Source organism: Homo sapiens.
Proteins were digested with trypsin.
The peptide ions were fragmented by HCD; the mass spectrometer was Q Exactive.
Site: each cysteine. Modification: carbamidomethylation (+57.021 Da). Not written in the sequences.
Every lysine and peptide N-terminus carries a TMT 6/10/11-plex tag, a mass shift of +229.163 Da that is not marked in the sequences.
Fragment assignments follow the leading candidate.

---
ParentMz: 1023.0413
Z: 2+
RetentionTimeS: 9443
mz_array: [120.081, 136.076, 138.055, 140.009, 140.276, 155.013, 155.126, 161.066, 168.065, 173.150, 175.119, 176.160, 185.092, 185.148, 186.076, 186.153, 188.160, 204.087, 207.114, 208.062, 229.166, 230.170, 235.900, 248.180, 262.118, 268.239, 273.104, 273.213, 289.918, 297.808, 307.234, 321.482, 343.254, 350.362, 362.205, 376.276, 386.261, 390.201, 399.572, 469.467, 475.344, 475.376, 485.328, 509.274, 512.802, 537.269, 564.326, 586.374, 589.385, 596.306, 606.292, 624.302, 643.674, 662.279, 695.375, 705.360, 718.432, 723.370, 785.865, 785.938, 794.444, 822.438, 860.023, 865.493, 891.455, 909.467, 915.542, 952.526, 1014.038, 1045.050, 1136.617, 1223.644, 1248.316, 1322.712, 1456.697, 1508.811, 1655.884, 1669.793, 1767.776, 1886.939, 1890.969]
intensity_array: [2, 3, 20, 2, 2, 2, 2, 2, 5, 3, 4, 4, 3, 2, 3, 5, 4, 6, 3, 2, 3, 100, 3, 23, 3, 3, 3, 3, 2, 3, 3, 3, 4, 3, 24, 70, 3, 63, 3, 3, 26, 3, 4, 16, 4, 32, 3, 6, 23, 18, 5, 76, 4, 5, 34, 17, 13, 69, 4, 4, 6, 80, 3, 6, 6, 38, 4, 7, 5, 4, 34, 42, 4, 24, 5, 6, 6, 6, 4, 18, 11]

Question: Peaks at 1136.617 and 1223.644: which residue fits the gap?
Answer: The interval measures 87.027 and matches serine (S), residue mass 87.032.

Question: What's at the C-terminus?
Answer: Lysine, i.e. K.

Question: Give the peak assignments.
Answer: [(376.276, "y1 +K"), (475.344, "y2 +V"), (589.385, "y3 +N"), (718.432, "y4 +E"), (865.493, "y5 +F"), (952.526, "y6 +S"), (1136.617, "y8 +PS"), (1223.644, "y9 +S"), (1322.712, "y10 +V"), (1508.811, "y12 +SV"), (1655.884, "y13 +F"), (390.201, "b1 +C"), (537.269, "b2 +F"), (624.302, "b3 +S"), (723.370, "b4 +V"), (822.438, "b5 +V"), (909.467, "b6 +S"), (1456.697, "b11"), (1669.793, "b13 +NV"), (606.292, "b3-18"), (705.360, "b4-18"), (891.455, "b6-18"), (362.205, "a1"), (509.274, "a2"), (596.306, "a3"), (695.375, "a4"), (794.444, "a5"), (1014.038, "parent-18(2+)"), (185.092, "internal SP"), (662.279, "internal PSSFEN"), (120.081, "Imm-F"), (230.170, "cleaved tag")]

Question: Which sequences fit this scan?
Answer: CFSVVSPSSFENVK
Certainty: near certain, 99%

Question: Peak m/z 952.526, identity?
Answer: Assignment for m/z 952.526: y6, i.e. the last 6 residues (SFENVK), charge 1+.